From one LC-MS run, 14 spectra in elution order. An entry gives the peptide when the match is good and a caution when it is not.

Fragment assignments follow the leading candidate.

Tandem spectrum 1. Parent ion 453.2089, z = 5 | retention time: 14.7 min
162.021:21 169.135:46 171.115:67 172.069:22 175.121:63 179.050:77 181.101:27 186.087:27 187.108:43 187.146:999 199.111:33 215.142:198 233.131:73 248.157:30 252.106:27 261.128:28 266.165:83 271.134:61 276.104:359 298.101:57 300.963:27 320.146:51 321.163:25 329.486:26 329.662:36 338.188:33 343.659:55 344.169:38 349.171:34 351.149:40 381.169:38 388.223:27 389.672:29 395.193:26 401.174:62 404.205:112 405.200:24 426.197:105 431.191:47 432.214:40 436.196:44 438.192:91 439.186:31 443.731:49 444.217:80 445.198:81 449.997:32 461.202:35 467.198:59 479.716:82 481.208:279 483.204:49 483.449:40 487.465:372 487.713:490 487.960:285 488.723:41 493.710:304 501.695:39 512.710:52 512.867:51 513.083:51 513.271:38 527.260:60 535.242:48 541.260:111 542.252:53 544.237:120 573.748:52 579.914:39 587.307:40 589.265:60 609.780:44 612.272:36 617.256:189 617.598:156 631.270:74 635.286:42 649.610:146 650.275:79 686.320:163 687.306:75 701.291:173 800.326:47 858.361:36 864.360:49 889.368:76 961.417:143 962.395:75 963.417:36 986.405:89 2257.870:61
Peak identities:
m/z 179.050: y1 +C[+57.0215]
m/z 276.104: y2 +P
m/z 404.205: y3 +K
m/z 541.260: y4 +H
m/z 271.134: y4 2+
m/z 701.291: y5 +C[+57.0215]
m/z 351.149: y5 2+
m/z 864.360: y6 +Y
m/z 961.417: y7 +P
m/z 481.208: y7 2+
m/z 573.748: y9 2+ +GQ
m/z 631.270: y10 2+ +D
m/z 617.256: y16 3+
m/z 649.610: y17 3+ +P
m/z 215.142: b2 +TL
m/z 187.146: a2
m/z 426.197: C[+57.0215]HK internal
Top candidate: TLTPGGHAEHDGQPYC[+57.0215]HKPC[+57.0215]
Reliability: 99%
Protein's organism: Homo sapiens

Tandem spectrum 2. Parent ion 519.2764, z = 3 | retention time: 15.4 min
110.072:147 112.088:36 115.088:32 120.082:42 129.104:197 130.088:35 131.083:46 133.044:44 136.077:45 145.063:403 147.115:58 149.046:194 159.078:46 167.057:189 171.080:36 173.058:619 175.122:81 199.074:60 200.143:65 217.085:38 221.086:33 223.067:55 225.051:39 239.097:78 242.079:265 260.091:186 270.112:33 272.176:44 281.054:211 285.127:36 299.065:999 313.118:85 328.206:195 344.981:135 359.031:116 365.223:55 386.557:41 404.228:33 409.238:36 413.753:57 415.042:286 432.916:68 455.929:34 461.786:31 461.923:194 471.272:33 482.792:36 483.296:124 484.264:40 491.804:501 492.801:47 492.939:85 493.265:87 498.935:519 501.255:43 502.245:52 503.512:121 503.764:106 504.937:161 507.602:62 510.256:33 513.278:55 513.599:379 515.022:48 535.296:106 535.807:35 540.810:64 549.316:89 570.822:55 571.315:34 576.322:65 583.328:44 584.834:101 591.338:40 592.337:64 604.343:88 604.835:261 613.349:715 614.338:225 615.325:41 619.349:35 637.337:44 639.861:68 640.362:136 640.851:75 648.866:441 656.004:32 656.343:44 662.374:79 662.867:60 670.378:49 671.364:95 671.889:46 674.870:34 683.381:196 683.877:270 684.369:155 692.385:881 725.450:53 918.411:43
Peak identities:
m/z 175.122: y1 +R
m/z 272.176: y2 +P
m/z 725.450: y6
m/z 491.804: y8 2+ +TR
m/z 549.316: y9 2+ +D
m/z 584.834: y10 2+ +A
m/z 613.349: y11 2+ +G
m/z 409.238: y11 3+
m/z 648.866: y12 2+ +A
m/z 432.916: y12 3+
m/z 692.385: y13 2+ +S
m/z 461.923: y13 3+
m/z 173.058: b1 +[+43.0058]-E
m/z 260.091: b2 +S
m/z 483.296: y8-NH3 2+
m/z 540.810: y9-NH3 2+
m/z 576.322: y10-NH3 2+
m/z 604.343: y11-H2O 2+
m/z 604.835: y11-NH3 2+
m/z 639.861: y12-H2O 2+
m/z 683.381: y13-H2O 2+
m/z 683.877: y13-NH3 2+
m/z 242.079: b2-H2O
m/z 313.118: b3-H2O
m/z 145.063: a1
m/z 513.278: parent-H2O 3+
m/z 513.599: parent-NH3 3+
m/z 131.083: SA-CO internal
m/z 159.078: SA internal
m/z 199.074: DT-H2O internal
m/z 217.085: DT internal
m/z 112.088: R-NH3 immonium
Top candidate: [+43.0058]-ESAGADTRPTVRPR
Reliability: 90%
Protein's organism: Homo sapiens

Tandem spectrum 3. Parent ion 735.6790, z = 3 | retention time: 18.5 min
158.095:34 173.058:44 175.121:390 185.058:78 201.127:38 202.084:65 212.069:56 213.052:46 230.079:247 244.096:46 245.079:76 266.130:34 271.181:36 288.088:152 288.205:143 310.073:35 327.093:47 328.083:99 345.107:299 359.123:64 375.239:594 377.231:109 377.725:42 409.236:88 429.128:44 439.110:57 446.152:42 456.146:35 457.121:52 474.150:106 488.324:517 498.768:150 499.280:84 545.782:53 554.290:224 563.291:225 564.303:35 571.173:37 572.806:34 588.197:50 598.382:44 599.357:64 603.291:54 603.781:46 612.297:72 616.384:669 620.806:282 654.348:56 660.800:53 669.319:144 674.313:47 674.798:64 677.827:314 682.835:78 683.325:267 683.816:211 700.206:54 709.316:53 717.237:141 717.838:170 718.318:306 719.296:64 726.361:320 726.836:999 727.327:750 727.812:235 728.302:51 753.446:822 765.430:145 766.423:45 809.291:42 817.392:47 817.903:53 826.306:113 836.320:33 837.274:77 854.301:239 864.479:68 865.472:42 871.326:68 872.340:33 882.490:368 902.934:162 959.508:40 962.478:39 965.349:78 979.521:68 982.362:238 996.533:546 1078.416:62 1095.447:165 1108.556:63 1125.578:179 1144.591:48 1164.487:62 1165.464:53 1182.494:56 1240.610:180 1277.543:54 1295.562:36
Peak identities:
m/z 175.121: y1 +R
m/z 409.236: y3 +PH
m/z 765.430: y6 +PMK
m/z 959.508: y8 +GH
m/z 1144.591: y10 +GQ
m/z 572.806: y10 2+
m/z 817.392: y13 2+ +YYY
m/z 902.934: y15 2+ +GN
m/z 173.058: b2 +DG
m/z 288.088: b3 +D
m/z 158.095: y1-NH3
Top candidate: DGDIGNYYYGQGHPMKPHR
Reliability: 85%
Protein's organism: Homo sapiens

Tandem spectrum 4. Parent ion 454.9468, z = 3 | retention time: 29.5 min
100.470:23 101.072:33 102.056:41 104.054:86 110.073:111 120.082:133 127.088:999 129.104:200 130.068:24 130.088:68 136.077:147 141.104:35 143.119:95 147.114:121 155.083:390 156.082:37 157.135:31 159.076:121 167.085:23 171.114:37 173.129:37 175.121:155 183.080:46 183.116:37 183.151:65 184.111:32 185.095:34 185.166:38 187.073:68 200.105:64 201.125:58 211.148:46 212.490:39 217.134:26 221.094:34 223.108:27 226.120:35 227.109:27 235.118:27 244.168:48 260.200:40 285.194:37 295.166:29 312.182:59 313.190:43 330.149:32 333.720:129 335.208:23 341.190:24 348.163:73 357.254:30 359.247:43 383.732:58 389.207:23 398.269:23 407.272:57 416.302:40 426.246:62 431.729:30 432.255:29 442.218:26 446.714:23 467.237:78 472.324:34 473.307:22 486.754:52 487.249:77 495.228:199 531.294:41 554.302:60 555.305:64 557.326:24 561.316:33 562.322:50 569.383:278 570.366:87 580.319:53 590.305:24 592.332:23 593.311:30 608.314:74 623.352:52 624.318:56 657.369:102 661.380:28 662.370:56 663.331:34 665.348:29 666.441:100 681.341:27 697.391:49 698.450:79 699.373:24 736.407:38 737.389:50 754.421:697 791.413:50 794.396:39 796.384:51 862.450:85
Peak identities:
m/z 175.121: y1 +R
m/z 359.247: y3 +LA
m/z 472.324: y4 +L
m/z 569.383: y5 +P
m/z 285.194: y5 2+
m/z 666.441: y6 +P
m/z 333.720: y6 2+
m/z 487.249: b4
m/z 697.391: b6 +PL
m/z 226.120: b2-H2O
m/z 389.207: b7-NH3 2+
Top candidate: DKDKPLPPLLAR
Reliability: 65%

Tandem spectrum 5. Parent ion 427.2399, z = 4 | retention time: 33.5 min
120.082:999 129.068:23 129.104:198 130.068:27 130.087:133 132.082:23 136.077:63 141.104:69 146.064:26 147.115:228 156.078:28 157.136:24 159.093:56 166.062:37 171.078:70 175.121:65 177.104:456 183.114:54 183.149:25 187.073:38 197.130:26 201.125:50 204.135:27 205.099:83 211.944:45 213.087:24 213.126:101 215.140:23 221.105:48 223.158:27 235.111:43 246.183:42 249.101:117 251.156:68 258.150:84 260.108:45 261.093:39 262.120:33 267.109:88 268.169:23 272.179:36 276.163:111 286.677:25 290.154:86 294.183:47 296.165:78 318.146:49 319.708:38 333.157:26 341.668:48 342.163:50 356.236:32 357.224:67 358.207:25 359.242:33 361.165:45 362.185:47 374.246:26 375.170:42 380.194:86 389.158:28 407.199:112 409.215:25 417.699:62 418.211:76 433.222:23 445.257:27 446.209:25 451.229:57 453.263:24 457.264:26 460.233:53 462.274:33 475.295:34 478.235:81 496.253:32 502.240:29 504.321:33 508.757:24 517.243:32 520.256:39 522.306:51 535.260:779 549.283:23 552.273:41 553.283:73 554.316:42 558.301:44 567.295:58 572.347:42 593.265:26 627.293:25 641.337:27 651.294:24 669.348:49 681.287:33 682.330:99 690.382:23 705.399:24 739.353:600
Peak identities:
m/z 147.115: y1 +K
m/z 246.183: y2 +V
m/z 374.246: y3 +Q
m/z 475.295: y4 +T
m/z 572.347: y5 +P
m/z 286.677: y5 2+
m/z 462.274: y8 2+ +HLT
m/z 267.109: b2 +EH
m/z 380.194: b3 +L
m/z 451.229: b4 +A
m/z 460.233: b8 2+
m/z 567.295: b10 2+ +LT
m/z 129.104: y1-H2O
m/z 130.087: y1-NH3
m/z 356.236: y3-H2O
m/z 357.224: y3-NH3
m/z 453.263: y8-H2O 2+
m/z 249.101: b2-H2O
m/z 362.185: b3-H2O
m/z 433.222: b4-H2O
m/z 520.256: b5-H2O
m/z 651.294: b6-H2O
m/z 558.301: b10-H2O 2+
Top candidate: EHLASMIHLTPTQVK selected as M+1
Reliability: 99%

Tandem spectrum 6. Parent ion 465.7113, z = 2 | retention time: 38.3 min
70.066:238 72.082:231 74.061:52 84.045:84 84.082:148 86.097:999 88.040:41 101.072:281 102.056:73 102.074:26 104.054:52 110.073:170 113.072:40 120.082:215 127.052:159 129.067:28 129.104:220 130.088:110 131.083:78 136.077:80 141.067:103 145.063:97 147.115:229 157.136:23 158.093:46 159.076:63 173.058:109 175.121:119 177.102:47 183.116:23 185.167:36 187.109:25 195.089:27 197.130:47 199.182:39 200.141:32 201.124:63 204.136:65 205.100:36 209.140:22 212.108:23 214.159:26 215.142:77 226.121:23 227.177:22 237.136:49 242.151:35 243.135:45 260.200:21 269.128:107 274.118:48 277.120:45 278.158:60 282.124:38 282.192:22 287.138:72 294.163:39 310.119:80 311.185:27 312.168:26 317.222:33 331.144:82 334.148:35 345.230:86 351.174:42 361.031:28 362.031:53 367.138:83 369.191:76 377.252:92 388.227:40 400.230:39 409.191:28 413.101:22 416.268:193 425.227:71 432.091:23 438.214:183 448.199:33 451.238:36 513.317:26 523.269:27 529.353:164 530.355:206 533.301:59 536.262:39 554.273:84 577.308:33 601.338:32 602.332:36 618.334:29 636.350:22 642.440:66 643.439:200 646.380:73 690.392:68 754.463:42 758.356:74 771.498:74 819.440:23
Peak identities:
m/z 147.115: y1 +K
m/z 278.158: y2 +M
m/z 425.227: y3 +F
m/z 554.273: y4 +E
m/z 351.174: y5 2+ +F
m/z 758.356: y6 +G
m/z 173.058: b2 +GD
m/z 129.104: y1-H2O
m/z 130.088: y1-NH3
m/z 536.262: y4-H2O
m/z 269.128: y4-NH3 2+
m/z 145.063: a2
m/z 84.045: E-H2O immonium
m/z 84.082: K-NH3 immonium
m/z 88.040: D immonium
m/z 102.056: E immonium
m/z 104.054: M immonium
m/z 120.082: F immonium
Top candidate: GDGFEFMK
Reliability: 90%
Protein's organism: Homo sapiens

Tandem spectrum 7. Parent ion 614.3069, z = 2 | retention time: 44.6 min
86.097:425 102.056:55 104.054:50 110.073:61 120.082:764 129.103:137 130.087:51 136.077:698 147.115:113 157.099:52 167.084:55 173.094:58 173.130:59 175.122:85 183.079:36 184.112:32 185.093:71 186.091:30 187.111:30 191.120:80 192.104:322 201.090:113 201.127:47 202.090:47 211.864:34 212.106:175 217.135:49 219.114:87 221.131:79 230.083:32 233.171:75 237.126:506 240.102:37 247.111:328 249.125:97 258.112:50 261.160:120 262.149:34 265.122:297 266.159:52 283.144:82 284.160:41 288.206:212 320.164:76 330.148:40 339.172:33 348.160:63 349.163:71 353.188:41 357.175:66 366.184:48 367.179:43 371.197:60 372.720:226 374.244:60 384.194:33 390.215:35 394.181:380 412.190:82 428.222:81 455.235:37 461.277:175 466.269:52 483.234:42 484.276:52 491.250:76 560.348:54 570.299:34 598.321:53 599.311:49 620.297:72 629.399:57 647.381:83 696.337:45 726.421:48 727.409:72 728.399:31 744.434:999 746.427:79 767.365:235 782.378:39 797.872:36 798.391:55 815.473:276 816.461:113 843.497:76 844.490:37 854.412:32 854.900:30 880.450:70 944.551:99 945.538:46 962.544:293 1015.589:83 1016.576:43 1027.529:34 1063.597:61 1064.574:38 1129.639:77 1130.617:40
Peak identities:
m/z 147.115: y1 +K
m/z 491.250: y4 +TQD
m/z 620.297: y5 +E
m/z 767.365: y6 +F
m/z 880.450: y7 +I
m/z 1027.529: y8 +F
m/z 201.090: b2 +EA
m/z 348.160: b3 +F
m/z 129.103: y1-H2O
m/z 130.087: y1-NH3
m/z 183.079: b2-H2O
m/z 330.148: b3-H2O
m/z 102.056: a1
m/z 173.094: a2
m/z 320.164: a3
m/z 86.097: L/I immonium
m/z 120.082: F immonium
Top candidate: EAFIFETQDK
Reliability: 85%
Protein's organism: Homo sapiens

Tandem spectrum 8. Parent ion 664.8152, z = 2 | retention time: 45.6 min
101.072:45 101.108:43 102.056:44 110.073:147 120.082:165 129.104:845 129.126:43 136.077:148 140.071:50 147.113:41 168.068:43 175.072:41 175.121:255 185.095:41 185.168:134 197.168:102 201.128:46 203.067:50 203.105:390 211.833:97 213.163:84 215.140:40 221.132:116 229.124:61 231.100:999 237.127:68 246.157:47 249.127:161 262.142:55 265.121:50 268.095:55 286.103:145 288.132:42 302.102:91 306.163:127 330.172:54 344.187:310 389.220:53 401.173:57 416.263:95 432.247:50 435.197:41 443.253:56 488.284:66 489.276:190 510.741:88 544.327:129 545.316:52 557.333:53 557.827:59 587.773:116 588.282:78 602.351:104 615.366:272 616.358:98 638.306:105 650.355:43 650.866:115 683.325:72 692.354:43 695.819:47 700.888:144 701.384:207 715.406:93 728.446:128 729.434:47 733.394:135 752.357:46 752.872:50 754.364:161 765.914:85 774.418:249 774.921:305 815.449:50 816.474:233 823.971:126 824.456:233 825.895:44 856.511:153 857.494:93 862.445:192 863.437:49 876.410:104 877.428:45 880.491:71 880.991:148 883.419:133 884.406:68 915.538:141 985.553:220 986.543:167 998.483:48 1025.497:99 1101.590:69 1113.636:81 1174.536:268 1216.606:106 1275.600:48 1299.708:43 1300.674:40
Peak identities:
m/z 147.113: y1 +K
m/z 262.142: y2 +D
m/z 432.247: y4 +GL
m/z 489.276: y5 +G
m/z 602.351: y6 +I
m/z 733.394: y7 +M
m/z 862.445: y8 +E
m/z 1025.497: y9 +Y
m/z 203.067: b2 +DS
m/z 129.104: y1-H2O
m/z 286.103: b3-H2O
m/z 175.072: a2
m/z 101.108: K immonium
m/z 102.056: E immonium
m/z 136.077: Y immonium
Top candidate: DSTYEMIGGLDK
Reliability: 90%
Protein's organism: Homo sapiens

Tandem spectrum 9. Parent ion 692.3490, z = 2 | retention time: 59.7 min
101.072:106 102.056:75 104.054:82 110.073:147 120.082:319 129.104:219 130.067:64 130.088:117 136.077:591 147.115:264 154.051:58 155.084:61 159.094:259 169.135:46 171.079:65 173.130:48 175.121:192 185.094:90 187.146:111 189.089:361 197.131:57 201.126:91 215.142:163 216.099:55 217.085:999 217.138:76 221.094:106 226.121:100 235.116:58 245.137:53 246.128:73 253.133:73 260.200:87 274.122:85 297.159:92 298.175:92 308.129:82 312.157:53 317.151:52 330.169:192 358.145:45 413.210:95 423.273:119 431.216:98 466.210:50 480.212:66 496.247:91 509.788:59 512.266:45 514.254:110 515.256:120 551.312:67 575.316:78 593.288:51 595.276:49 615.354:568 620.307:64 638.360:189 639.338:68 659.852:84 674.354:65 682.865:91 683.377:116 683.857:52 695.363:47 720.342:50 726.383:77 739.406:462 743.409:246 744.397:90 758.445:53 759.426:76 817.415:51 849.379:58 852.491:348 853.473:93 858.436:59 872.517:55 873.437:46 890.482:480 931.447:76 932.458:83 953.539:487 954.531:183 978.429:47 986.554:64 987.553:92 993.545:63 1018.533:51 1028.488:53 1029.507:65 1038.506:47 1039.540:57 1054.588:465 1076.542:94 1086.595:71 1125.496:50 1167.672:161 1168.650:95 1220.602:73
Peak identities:
m/z 175.121: y1 +R
m/z 615.354: y5
m/z 743.409: y6 +Q
m/z 890.482: y7 +F
m/z 1076.542: y8 +W
m/z 1220.602: y10 +GS
m/z 221.094: b2 +YG
m/z 308.129: b3 +S
m/z 726.383: y6-NH3
m/z 873.437: y7-NH3
m/z 849.379: b7-NH3
m/z 101.072: Q immonium
m/z 102.056: E immonium
m/z 120.082: F immonium
m/z 136.077: Y immonium
m/z 159.094: W immonium
Top candidate: YGSWFQPTIER
Reliability: 99%
Protein's organism: Homo sapiens

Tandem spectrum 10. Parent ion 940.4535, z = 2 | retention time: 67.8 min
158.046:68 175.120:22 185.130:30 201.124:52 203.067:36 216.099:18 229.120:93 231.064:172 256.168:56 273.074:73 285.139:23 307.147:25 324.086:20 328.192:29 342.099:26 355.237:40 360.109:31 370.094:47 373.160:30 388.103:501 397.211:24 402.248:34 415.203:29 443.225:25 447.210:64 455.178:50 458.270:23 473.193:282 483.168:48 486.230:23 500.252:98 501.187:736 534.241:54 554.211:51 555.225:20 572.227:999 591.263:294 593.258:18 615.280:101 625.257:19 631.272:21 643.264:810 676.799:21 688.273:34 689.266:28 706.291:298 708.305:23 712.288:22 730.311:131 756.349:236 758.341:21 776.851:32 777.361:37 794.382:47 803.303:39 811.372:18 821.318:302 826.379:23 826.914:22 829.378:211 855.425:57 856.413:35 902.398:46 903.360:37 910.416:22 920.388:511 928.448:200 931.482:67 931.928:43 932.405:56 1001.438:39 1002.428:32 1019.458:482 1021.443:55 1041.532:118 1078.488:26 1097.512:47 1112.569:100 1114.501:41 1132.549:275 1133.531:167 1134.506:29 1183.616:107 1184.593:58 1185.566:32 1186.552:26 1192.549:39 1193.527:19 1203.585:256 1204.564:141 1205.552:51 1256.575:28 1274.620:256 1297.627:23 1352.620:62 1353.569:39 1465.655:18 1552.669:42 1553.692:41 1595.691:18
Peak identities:
m/z 175.120: y1 +R
m/z 402.248: y3 +NL
m/z 794.382: y6 +NYD
m/z 1078.488: y8 +FH
m/z 1192.549: y9 +N
m/z 676.799: y10 2+ +C[+57.0215]
m/z 1465.655: y11 +L
m/z 1552.669: y12 +S
m/z 776.851: y12 2+
m/z 826.379: y13 2+ +V
m/z 229.120: b2 +DL
m/z 328.192: b3 +V
m/z 500.252: y4-NH3
m/z 777.361: y6-NH3
m/z 397.211: b4-H2O
m/z 932.405: b8-NH3
m/z 201.124: a2
m/z 931.928: parent-NH3 2+
Top candidate: DLVSLC[+57.0215]NFHNYDNLR
Reliability: 55%

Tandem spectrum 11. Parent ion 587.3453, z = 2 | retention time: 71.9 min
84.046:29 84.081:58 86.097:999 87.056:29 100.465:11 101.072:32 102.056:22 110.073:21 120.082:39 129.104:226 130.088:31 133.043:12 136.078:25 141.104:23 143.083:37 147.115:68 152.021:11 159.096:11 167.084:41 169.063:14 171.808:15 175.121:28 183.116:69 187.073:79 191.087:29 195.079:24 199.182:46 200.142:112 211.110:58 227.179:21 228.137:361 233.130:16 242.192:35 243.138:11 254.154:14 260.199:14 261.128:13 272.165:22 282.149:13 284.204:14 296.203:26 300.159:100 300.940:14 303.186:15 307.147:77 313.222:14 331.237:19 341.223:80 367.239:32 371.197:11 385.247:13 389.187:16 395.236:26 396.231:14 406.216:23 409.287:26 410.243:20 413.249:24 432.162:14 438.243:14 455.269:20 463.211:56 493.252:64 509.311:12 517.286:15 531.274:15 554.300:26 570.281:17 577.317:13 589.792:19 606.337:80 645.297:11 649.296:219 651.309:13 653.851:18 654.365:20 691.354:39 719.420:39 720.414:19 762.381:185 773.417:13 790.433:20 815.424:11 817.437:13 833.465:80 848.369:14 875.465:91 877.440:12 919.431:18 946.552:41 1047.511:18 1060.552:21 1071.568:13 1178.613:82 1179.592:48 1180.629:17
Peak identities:
m/z 147.115: y1 +K
m/z 307.147: y2 +C[+57.0215]
m/z 406.216: y3 +V
m/z 493.252: y4 +S
m/z 606.337: y5 +L
m/z 719.420: y6 +I
m/z 833.465: y7 +N
m/z 946.552: y8 +I
m/z 228.137: b2 +IN
m/z 341.223: b3 +I
m/z 455.269: b4 +N
m/z 129.104: y1-H2O
m/z 130.088: y1-NH3
m/z 389.187: y3-NH3
m/z 211.110: b2-NH3
m/z 438.243: b4-NH3
m/z 200.142: a2
m/z 313.222: a3
m/z 199.182: IL-CO internal
m/z 227.179: IL internal
m/z 84.081: K-NH3 immonium
m/z 86.097: L/I immonium
m/z 87.056: N immonium
m/z 133.043: C(cam) immonium
Top candidate: ININILSVC[+57.0215]K
Reliability: 99%
Protein's organism: Homo sapiens

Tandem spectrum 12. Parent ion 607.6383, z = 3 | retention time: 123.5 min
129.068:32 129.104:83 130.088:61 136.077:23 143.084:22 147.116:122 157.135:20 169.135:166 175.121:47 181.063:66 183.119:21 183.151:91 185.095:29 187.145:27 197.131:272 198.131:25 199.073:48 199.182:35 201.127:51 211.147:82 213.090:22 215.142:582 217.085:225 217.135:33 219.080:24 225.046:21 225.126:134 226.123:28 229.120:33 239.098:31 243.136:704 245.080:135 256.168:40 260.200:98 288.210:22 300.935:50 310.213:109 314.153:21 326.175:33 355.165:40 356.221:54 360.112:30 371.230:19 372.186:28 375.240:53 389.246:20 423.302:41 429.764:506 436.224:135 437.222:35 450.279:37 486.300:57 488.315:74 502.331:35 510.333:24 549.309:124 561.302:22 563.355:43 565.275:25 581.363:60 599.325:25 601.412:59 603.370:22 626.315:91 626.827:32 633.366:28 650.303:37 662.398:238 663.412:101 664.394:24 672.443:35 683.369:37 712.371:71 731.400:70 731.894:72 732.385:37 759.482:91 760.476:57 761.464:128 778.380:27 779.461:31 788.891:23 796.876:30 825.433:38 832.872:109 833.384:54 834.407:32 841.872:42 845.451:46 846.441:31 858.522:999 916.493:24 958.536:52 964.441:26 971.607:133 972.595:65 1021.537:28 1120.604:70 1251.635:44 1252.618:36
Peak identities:
m/z 147.116: y1 +K
m/z 260.200: y2 +L
m/z 187.145: y3 2+ +L
m/z 779.461: y6 +QMF
m/z 916.493: y7 +H
m/z 1120.604: y9 +GF
m/z 1251.635: y10 +M
m/z 626.315: y10 2+
m/z 731.400: y12 2+ +PI
m/z 788.891: y13 2+ +D
m/z 245.080: b2 +DE
m/z 360.112: b3 +D
m/z 129.104: y1-H2O
m/z 130.088: y1-NH3
m/z 217.085: a2
Top candidate: DEDPIMGFHQMFLLK
Reliability: 75%

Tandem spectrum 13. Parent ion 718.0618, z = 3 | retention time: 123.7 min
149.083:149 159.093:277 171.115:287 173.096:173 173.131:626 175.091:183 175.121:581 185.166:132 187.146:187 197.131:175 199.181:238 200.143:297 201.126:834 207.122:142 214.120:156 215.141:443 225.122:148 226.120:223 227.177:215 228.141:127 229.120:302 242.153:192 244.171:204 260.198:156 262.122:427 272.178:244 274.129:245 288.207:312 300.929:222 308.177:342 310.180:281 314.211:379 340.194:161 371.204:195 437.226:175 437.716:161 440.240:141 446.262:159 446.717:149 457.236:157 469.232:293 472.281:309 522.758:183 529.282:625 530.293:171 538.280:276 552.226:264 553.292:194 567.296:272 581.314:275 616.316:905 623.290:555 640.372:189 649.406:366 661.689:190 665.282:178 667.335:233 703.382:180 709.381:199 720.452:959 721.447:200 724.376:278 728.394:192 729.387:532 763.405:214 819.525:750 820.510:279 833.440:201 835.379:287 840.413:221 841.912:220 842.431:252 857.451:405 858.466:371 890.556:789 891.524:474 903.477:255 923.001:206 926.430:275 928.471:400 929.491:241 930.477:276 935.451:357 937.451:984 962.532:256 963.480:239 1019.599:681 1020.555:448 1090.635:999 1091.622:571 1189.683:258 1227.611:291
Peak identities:
m/z 175.121: y1 +R
m/z 288.207: y2 +I
m/z 649.406: y5 +TFL
m/z 720.452: y6 +A
m/z 819.525: y7 +V
m/z 890.556: y8 +A
m/z 1019.599: y9 +E
m/z 1090.635: y10 +A
m/z 1189.683: y11 +V
m/z 858.466: y16 2+
m/z 923.001: y17 2+ +E
m/z 171.115: b2 +AV
m/z 308.177: b3 +H
m/z 437.226: b4 +E
m/z 623.290: b6 +DA
m/z 835.379: b8 +PD
m/z 963.480: b9 +K
m/z 567.296: b11 2+ +VA
m/z 667.335: b13 2+ +EA
m/z 522.758: b10-H2O 2+
m/z 242.153: AVA internal
Top candidate: AVHEDAPDKVAEAVATFLIR
Reliability: 99%
Protein's organism: Homo sapiens

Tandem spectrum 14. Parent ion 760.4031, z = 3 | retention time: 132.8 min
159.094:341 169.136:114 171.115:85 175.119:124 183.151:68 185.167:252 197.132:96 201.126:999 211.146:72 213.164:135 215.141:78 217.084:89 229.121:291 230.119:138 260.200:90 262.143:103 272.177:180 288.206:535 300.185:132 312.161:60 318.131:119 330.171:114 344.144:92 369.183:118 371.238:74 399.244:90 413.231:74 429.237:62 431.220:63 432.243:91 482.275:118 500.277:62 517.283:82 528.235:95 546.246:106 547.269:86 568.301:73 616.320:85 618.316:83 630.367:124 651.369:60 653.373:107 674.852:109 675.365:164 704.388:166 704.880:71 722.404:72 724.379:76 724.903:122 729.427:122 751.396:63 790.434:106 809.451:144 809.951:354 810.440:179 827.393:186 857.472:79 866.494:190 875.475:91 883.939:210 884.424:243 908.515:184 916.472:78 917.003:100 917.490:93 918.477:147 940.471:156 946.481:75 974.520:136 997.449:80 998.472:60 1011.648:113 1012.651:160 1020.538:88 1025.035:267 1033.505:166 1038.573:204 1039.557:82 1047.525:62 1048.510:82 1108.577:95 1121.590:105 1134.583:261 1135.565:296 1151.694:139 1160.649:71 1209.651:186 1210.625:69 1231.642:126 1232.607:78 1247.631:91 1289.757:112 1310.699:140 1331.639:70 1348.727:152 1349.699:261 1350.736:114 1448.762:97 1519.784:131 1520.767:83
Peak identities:
m/z 262.143: y2 +DK
m/z 432.243: y4 +AV
m/z 547.269: y5 +D
m/z 618.316: y6 +A
m/z 946.481: y9 +NTL
m/z 827.393: y15 2+
m/z 883.939: y16 2+ +L
m/z 940.471: y17 2+ +L
m/z 1033.505: y18 2+ +W
m/z 213.164: b2 +VL
m/z 399.244: b3 +W
m/z 974.520: b8
m/z 185.167: a2
m/z 371.238: a3
m/z 159.094: W immonium
Top candidate: VLWLLSFDDDKNTLADAVDK selected as M+1
Reliability: 95%
Protein's organism: Homo sapiens

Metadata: Sample from Homo sapiens. Human proximal tubular HK-2 cells were exposed to sodium oxalate (with sodium selenite also studied) to investigate oxalate-induced injury and ferroptosis by label-free proteomics. These runs hold untreated HK-2 cells and sodium oxalate-treated cells, three replicates each. The sample: strain: HK-2; material: cells. The protease here was trypsin. Acquisition: HCD on Q Exactive.